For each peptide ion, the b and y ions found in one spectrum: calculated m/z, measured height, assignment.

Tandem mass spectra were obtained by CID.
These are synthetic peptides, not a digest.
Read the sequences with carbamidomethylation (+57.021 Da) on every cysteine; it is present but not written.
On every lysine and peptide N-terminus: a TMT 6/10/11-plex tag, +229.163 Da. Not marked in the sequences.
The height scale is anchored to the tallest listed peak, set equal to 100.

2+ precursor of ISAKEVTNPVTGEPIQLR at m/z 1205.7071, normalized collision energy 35
343.254;2 "b1" | 416.262;2 "y3" | 430.286;5 "b2" | 501.323;3 "b3" |
626.398;71 "y5" | 699.922;1 "b9²⁺" | 749.456;5 "b10²⁺" | 755.441;6 "y6" |
799.980;3 "b11²⁺" | 812.462;17 "y7" | 828.490;2 "b12²⁺" | 858.581;24 "b4" |
893.012;11 "b13²⁺" | 913.510;26 "y8" | 941.538;5 "b14²⁺" | 955.549;11 "y15²⁺" |
987.624;41 "b5" | 991.068;9 "y16²⁺" | 998.080;6 "b15²⁺" | 1012.579;5 "y9" |
1034.584;48 "y17²⁺" | 1062.109;7 "b16²⁺" | 1086.692;34 "b6" | 1109.631;100 "y10" |
1118.651;16 "b17²⁺" | 1187.740;34 "b7" | 1223.674;25 "y11" | 1301.783;91 "b8" |
1324.722;46 "y12" | 1398.836;6 "b9" | 1423.790;33 "y13" | 1497.904;31 "b10" |
1552.833;27 "y14" | 1598.952;16 "b11" | 1655.973;7 "b12" | 1785.016;72 "b13" |
1910.091;13 "y15" | 1981.128;8 "y16" | 1995.153;6 "b15"

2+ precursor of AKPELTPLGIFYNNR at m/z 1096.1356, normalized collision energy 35
403.205;1 "y3" | 498.767;2 "y8²⁺" | 566.268;5 "y4" | 654.918;3 "b8²⁺" |
658.465;69 "b2" | 683.429;17 "b9²⁺" | 713.337;11 "y5" | 739.971;9 "b10²⁺" |
755.518;2 "b3" | 813.505;8 "b11²⁺" | 826.421;3 "y6" | 883.442;14 "y7" |
884.561;35 "b4" | 946.036;43 "y14²⁺" | 952.058;7 "b13²⁺" | 996.526;5 "y8" |
997.645;23 "b5" | 1009.080;9 "b14²⁺" | 1098.692;7 "b6" | 1194.627;19 "y10" |
1195.745;8 "b7" | 1307.711;26 "y11" | 1308.829;23 "b8" | 1365.851;8 "b9" |
1436.753;4 "y12" | 1478.935;13 "b10" | 1533.806;100 "y13" | 1626.003;6 "b11" |
1789.066;3 "b12" | 1891.064;5 "y14" | 1903.109;2 "b13"

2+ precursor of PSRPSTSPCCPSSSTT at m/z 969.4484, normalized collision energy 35
327.223;2 "b1" | 414.255;6 "b2" | 482.209;2 "y5" | 570.356;17 "b3" |
579.262;27 "y6" | 600.306;4 "b9²⁺" | 667.409;3 "b4" | 680.321;17 "b10²⁺" |
728.847;8 "b11²⁺" | 739.293;10 "y7" | 754.441;4 "b5" | 762.825;1 "y14²⁺" |
772.363;51 "b12²⁺" | 815.879;55 "b13²⁺" | 855.489;22 "b6" | 859.395;73 "b14²⁺" |
899.323;9 "y8" | 909.919;100 "b15²⁺" | 942.521;78 "b7" | 996.376;40 "y9" |
1039.573;4 "b8" | 1083.408;11 "y10" | 1184.456;2 "y11" | 1199.604;10 "b9" |
1359.635;30 "b10" | 1368.541;24 "y13" | 1524.642;10 "y14" | 1543.719;7 "b12" |
1611.674;2 "y15" | 1630.751;4 "b13" | 1717.784;2 "b14"

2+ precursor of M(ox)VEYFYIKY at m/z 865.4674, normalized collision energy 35
377.206;20 "b1" | 476.274;10 "b2" | 539.339;61 "y2" | 563.313;5 "y6²⁺" |
605.317;100 "b3" | 652.423;41 "y3" | 677.368;7 "y8²⁺" | 768.380;22 "b4" |
774.930;67 "b8²⁺" | 815.486;48 "y4" | 915.448;21 "b5" | 962.555;49 "y5" |
1078.512;20 "b6" | 1125.618;67 "y6" | 1191.596;16 "b7" | 1254.661;38 "y7" |
1353.729;29 "y8"

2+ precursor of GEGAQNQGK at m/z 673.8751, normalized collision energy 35
287.192;19 "b1" | 338.203;1 "y4²⁺" | 376.276;18 "y1" | 416.234;63 "b2" |
433.297;53 "y2" | 473.256;21 "b3" | 544.293;34 "b4" | 561.356;32 "y3" |
786.394;37 "b6" | 803.457;33 "y5" | 874.494;16 "y6" | 914.453;31 "b7" |
931.516;100 "y7" | 971.474;18 "b8" | 1060.558;19 "y8"

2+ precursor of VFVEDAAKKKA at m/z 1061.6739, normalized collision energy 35
329.239;4 "b1" | 447.313;2 "y2" | 476.307;3 "b2" | 575.375;3 "b3" |
616.937;3 "y5²⁺" | 652.455;25 "y6²⁺" | 659.892;2 "b8²⁺" | 704.418;4 "b4" |
709.969;6 "y7²⁺" | 774.490;4 "y8²⁺" | 804.571;12 "y3" | 819.445;14 "b5" |
824.024;3 "y9²⁺" | 838.521;4 "b9²⁺" | 890.482;9 "b6" | 897.558;8 "y10²⁺" |
961.519;13 "b7" | 1017.150;100 "b10²⁺" | 1161.829;3 "y4" | 1232.866;3 "y5" |
1303.903;14 "y6" | 1318.777;3 "b8" | 1418.930;3 "y7" | 1547.972;2 "y8" |
1647.041;1 "y9" | 1676.035;2 "b9" | 1794.109;2 "y10"

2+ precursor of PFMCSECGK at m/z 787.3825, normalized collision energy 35
327.223;2 "b1" | 361.689;3 "y4²⁺" | 376.276;100 "y1" | 433.297;15 "y2" |
474.291;32 "b2" | 485.220;2 "y6²⁺" | 593.328;27 "y3" | 605.332;26 "b3" |
624.275;3 "y8²⁺" | 722.370;17 "y4" | 765.363;96 "b4" | 809.402;24 "y5" |
852.395;9 "b5" | 969.433;41 "y6" | 981.437;23 "b6" | 1100.474;29 "y7" |
1141.468;6 "b7" | 1198.489;47 "b8" | 1247.542;10 "y8"